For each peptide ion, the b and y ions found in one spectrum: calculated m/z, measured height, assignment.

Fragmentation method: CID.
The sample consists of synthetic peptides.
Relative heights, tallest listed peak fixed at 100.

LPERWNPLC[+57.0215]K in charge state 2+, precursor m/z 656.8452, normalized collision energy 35
211.144 2 b2+
307.143 47 y2+
316.165 1 y5++
340.187 3 b3+
398.709 2 b6++
409.205 1 y6++
420.228 4 y3+
447.235 11 b7++
487.255 14 y7++
496.288 9 b4+
503.777 8 b8++
517.280 59 y4+
551.777 7 y8++
583.792 22 b9++
600.303 52 y9++
631.323 9 y5+
682.367 8 b5+
796.410 95 b6+
817.403 9 y6+
893.463 10 b7+
973.504 8 y7+
1006.547 100 b8+
1102.546 5 y8+
1166.578 25 b9+
1199.599 3 y9+

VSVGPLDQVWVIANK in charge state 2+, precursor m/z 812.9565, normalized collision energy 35
261.156 4 y2+
286.176 1 b3+
332.193 25 y3+
343.198 4 b4+
415.250 1 y7++
440.250 1 b5+
445.277 28 y4+
544.345 18 y5+
553.334 4 b6+
593.335 1 y10++
641.861 43 y11++
668.361 5 b7+
670.372 62 y12++
719.906 100 y13++
730.425 34 y6+
763.422 14 y14++
796.420 6 b8+
829.493 10 y7+
895.488 12 b9+
957.552 19 y8+
1072.579 24 y9+
1081.568 8 b10+
1180.636 13 b11+
1185.663 3 y10+
1282.715 36 y11+
1293.720 15 b12+
1339.737 27 y12+
1364.757 4 b13+
1438.805 2 y13+
1478.800 2 b14+
1525.837 1 y14+

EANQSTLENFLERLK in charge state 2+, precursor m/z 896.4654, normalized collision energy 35
260.197 2 y2+
315.130 3 b3+
416.298 35 y3+
443.188 7 b4+
460.272 2 y7++
530.221 11 b5+
545.341 32 y4+
581.335 4 y9++
631.268 7 b6+
631.859 7 y10++
658.425 42 y5+
675.375 15 y11++
739.404 25 y12++
744.352 12 b7+
766.871 13 b13++
796.426 47 y13++
805.493 41 y6+
823.413 16 b14++
831.944 42 y14++
873.395 11 b8+
919.536 100 y7+
987.438 6 b9+
1048.579 87 y8+
1134.506 12 b10+
1161.663 61 y9+
1247.590 6 b11+
1262.710 63 y10+
1349.742 62 y11+
1376.633 7 b12+
1477.801 8 y12+
1532.734 14 b13+
1591.844 2 y13+
1645.818 15 b14+
1662.881 2 y14+

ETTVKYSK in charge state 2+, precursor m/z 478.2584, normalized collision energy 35
147.113 12 y1+
231.098 5 b2+
234.145 3 y2+
263.155 1 y4++
312.689 5 y5++
332.145 5 b3+
363.213 40 y6++
397.208 16 y3+
405.206 14 b7++
413.737 100 y7++
431.214 9 b4+
525.303 22 y4+
559.309 4 b5+
624.372 14 y5+
722.372 2 b6+
725.419 22 y6+
809.404 38 b7+
826.467 9 y7+

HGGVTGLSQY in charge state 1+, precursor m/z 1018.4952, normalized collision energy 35
310.140 1 y2+
351.178 12 b4+
397.172 6 y3+
452.225 16 b5+
509.247 12 b6+
510.256 3 y4+
567.277 4 y5+
622.331 82 b7+
668.325 31 y6+
709.363 46 b8+
767.393 6 y7+
824.415 23 y8+
837.421 100 b9+
881.436 21 y9+

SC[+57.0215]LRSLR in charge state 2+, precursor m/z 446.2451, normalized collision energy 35
175.119 49 y1+
248.070 36 b2+
259.131 2 b4++
266.172 3 y4++
288.203 13 y2+
322.714 28 y5++
359.189 4 b6++
361.154 13 b3+
375.235 48 y3+
402.729 19 y6++
517.255 21 b4+
531.336 3 y4+
604.287 21 b5+
644.420 6 y5+
717.371 100 b6+
804.451 1 y6+

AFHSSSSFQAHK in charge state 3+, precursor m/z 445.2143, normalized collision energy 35
147.113 2 y1+
178.108 1 y3++
178.589 1 b3++
219.113 6 b2+
242.137 1 y4++
265.622 1 b5++
284.172 2 y2+
315.672 5 y5++
352.654 1 b7++
355.209 10 y3+
356.172 10 b3+
359.188 4 y6++
402.704 6 y7++
426.188 3 b8++
483.267 15 y4+
489.736 23 y9++
490.217 15 b9++
525.736 1 b10++
530.236 1 b5+
558.265 100 y10++
594.265 10 b11++
617.268 2 b6+
630.336 7 y5+
631.799 4 y11++
704.300 4 b7+
717.368 2 y6+
804.400 1 y7+
851.368 2 b8+
891.432 1 y8+
978.464 1 y9+
979.427 1 b9+
1050.464 1 b10+

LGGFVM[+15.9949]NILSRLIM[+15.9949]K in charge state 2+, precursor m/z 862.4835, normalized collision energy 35
294.148 28 y2+
375.203 10 b4+
407.232 15 y3+
474.271 15 b5+
495.312 6 y8++
520.316 11 y4+
552.334 4 y9++
602.829 25 b11++
621.307 27 b6+
625.852 14 y10++
659.371 48 b12++
675.386 27 y11++
676.417 45 y5+
735.349 16 b7+
763.449 53 y6+
777.431 34 y13++
789.431 58 b14++
805.941 41 y14++
848.433 27 b8+
876.534 30 y7+
961.518 19 b9+
989.618 20 y8+
1048.550 16 b10+
1103.661 20 y9+
1204.651 17 b11+
1250.696 23 y10+
1317.735 33 b12+
1349.764 9 y11+
1430.819 100 b13+
1496.833 1 y12+
1577.854 10 b14+

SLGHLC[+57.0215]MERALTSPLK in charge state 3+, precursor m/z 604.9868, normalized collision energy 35
179.128 1 y3++
201.123 2 b2+
258.145 1 b3+
260.197 2 y2+
273.168 1 y5++
334.663 1 b6++
357.250 3 y3+
365.229 1 y7++
395.204 13 b4+
400.183 1 b7++
443.279 4 y8++
444.282 4 y4+
508.288 8 b5+
542.755 6 b9++
545.329 7 y5+
573.321 7 y10++
578.273 7 b10++
634.816 6 b11++
653.336 15 y11++
658.413 2 y6+
668.318 3 b6+
685.339 5 b12++
709.878 43 y12++
728.855 7 b13++
729.451 9 y7+
777.382 8 b14++
778.408 13 y13++
799.359 3 b7+
806.919 100 y14++
833.924 26 b15++
863.461 3 y15++
885.552 1 y8+
928.402 3 b8+
1145.635 1 y10+
1155.540 1 b10+
1268.624 1 b11+
1305.665 1 y11+
1369.672 1 b12+
1456.703 1 b13+

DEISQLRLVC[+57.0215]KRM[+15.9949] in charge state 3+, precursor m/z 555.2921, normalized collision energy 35
166.053 1 y1+
245.077 17 b2+
305.644 1 y4++
322.154 1 y2+
355.178 1 y5++
358.161 3 b3+
411.720 1 y6++
421.722 1 b7++
445.193 2 b4+
450.249 1 y3+
478.264 3 b8++
489.770 17 y7++
527.798 10 b9++
546.312 16 y8++
573.251 1 b5+
610.280 19 y4+
610.342 19 y9++
653.858 100 y10++
671.861 1 b11++
709.348 3 y5+
710.400 82 y11++
749.912 4 b12++
774.921 1 y12++
822.432 2 y6+
842.437 1 b7+
955.521 1 b8+
978.534 1 y7+
1054.589 1 b9+
1214.620 1 b10+
1342.715 1 b11+

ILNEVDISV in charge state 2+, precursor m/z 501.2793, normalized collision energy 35
205.118 49 y2+
227.175 23 b2+
318.202 8 y3+
341.218 5 b3+
433.229 100 y4+
470.261 61 b4+
532.298 14 y5+
569.329 96 b5+
661.340 6 y6+
684.356 24 b6+
775.383 80 y7+
797.440 63 b7+
884.472 48 b8+
888.467 4 y8+

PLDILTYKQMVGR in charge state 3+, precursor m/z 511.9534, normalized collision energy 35
166.108 1 y3++
175.119 1 y1+
211.144 5 b2+
232.140 2 y2+
295.658 1 y5++
326.171 6 b3+
331.209 3 y3+
359.705 2 y6++
439.255 4 b4+
441.237 3 y7++
462.249 6 y4+
472.776 1 b8++
491.761 8 y8++
548.303 9 y9++
552.339 2 b5+
590.308 12 y5+
602.326 1 b10++
604.845 11 y10++
653.387 9 b6+
662.358 100 y11++
680.371 1 b12++
718.403 26 y6+
718.900 26 y12++
816.450 2 b7+
881.466 1 y7+
944.545 1 b8+
982.514 1 y8+
1095.598 1 y9+

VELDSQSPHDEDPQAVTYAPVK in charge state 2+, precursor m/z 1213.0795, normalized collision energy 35
342.202 1 b3+
343.234 3 y3+
414.271 7 y4+
457.229 1 b4+
544.261 1 b5+
577.334 4 y5+
659.338 1 y12++
672.320 1 b6+
678.382 18 y6+
725.310 1 b13++
759.352 5 b7+
777.451 6 y7+
785.381 5 y14++
789.339 1 b14++
833.907 8 y15++
848.488 4 y8+
856.405 1 b8+
874.392 1 b16++
877.423 2 y16++
924.916 1 b17++
941.453 1 y17++
976.546 6 y9+
984.969 36 y18++
993.464 7 b9+
1006.448 1 b18++
1041.966 5 b19++
1042.482 5 y19++
1073.599 100 y10+
1090.493 6 b20++
1099.024 22 y20++
1108.491 12 b10+
1140.027 2 b21++
1163.545 2 y21++
1188.626 14 y11+
1237.533 11 b11+
1317.668 12 y12+
1352.560 77 b12+
1432.695 11 y13+
1449.613 1 b13+
1569.754 6 y14+
1577.671 3 b14+
1648.708 6 b15+
1666.807 39 y15+
1747.777 14 b16+
1753.839 11 y16+
1848.825 3 b17+
1881.898 1 y17+
1968.930 1 y18+

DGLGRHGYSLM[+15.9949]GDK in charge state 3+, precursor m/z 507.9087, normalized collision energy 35
147.113 2 y1+
173.056 2 b2+
233.602 1 y4++
250.135 1 b5++
262.140 1 y2+
286.140 3 b3+
290.144 1 y5++
318.664 15 b6++
319.161 15 y3+
333.660 3 y6++
343.161 1 b4+
347.175 17 b7++
415.192 15 y7++
428.707 18 b8++
443.702 4 y8++
466.197 6 y4+
472.223 8 b9++
499.262 15 b5+
512.232 1 y9++
528.765 2 b10++
579.281 6 y5+
602.282 12 b11++
618.793 100 y11++
630.793 7 b12++
636.321 9 b6+
666.313 24 y6+
675.335 15 y12++
688.307 25 b13++
693.343 3 b7+
703.846 4 y13++
829.376 4 y7+
856.406 2 b8+
886.398 9 y8+
943.438 1 b9+
1023.456 1 y9+
1056.522 1 b10+
1203.557 1 b11+